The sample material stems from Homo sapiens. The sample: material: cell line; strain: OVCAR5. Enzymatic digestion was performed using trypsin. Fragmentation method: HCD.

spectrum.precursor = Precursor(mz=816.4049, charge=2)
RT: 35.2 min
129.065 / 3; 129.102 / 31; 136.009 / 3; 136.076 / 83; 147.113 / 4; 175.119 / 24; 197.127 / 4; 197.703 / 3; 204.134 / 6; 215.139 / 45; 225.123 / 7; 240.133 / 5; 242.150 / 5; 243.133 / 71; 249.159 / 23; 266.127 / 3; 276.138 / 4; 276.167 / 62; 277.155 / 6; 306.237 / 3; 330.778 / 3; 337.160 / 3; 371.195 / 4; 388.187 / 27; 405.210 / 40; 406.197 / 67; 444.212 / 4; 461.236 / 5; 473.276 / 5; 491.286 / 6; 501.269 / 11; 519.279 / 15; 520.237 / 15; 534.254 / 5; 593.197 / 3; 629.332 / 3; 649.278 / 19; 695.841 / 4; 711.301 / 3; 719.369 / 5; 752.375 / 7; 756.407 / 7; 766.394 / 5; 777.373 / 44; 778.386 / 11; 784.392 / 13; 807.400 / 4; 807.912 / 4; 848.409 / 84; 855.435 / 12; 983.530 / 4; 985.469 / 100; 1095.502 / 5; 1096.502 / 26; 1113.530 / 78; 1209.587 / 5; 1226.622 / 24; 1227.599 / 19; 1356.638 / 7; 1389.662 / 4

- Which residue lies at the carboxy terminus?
  That is arginine (R).

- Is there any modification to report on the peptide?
  No, none.

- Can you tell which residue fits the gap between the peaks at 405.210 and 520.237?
  Between the peaks lies a gap of 115.027, matching aspartate (D), for which the residue mass is 115.027.

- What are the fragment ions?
  175.119 → y1 +R
276.167 → y2 +T
405.210 → y3 +E
520.237 → y4 +D
649.278 → y5 +E
777.373 → y6 +K
848.409 → y7 +A
985.469 → y8 +H
1113.530 → y9 +Q
1226.622 → y10 +I
1389.662 → y11 +Y
243.133 → b2 +EL
406.197 → b3 +Y
519.279 → b4 +I
784.392 → b6 +QH
855.435 → b7 +A
983.530 → b8 +K
1227.599 → b10 +ED
1356.638 → b11 +E
1096.502 → y9-17
225.123 → b2-18
388.187 → b3-18
501.269 → b4-18
629.332 → b5-18
766.394 → b6-18
1209.587 → b10-18
215.139 → a2
491.286 → a4
756.407 → a6
807.400 → precursor-18^2
242.150 → IQ internal
249.159 → LY-28 internal
266.127 → QH internal
277.155 → LY internal
337.160 → QHA internal
444.212 → AKED internal
136.076 → imm(Y)

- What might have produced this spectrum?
  ELYIQHAKEDETR (99%)

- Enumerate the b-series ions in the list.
  b2, b3, b4, b6, b7, b8, b10 and b11.